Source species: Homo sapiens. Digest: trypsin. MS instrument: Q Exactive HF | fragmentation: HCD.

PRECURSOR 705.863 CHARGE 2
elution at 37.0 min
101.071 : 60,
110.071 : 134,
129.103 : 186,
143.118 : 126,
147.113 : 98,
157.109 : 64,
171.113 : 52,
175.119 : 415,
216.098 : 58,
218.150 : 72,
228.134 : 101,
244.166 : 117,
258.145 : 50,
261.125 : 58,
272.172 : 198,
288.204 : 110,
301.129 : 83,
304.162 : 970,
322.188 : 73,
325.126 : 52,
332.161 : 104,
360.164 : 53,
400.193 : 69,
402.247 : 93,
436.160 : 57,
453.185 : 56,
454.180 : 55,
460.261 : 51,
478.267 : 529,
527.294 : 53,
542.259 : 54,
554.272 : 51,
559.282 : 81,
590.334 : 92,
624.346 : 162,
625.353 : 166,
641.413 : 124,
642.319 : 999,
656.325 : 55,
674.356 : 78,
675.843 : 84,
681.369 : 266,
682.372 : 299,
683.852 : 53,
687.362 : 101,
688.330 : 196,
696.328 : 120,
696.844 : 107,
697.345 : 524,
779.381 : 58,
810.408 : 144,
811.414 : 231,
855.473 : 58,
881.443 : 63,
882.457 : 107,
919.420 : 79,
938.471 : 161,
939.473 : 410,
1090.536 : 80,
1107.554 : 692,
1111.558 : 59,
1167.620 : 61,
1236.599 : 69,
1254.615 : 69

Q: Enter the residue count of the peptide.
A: It contains 11 residues.

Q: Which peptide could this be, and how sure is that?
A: RNEQLTLHDER (confident)

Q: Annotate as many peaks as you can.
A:
- 101.071: immonium Q
- 110.071: immonium H
- 157.109: y1-H2O
- 175.119: y1
- 304.162: y2
- 400.193: b3
- 554.272: b9^2
- 696.844: precursor-H2O^2
- 697.345: precursor-NH3^2
- 855.473: b7
- 1090.536: b9-NH3
- 1107.554: b9
- 1236.599: b10
- 1254.615: y10

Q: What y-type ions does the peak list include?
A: y1, y2 and y10.

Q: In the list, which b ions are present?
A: b3, b7, b9 and b10.

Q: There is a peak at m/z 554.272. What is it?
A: You are looking at b9^2 at m/z 554.272, which corresponds to the first 9 residues (RNEQLTLHD), charge 2+.

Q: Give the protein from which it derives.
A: Protein LTV1 homolog (LTV1, Q96GA3), residues 252 to 262.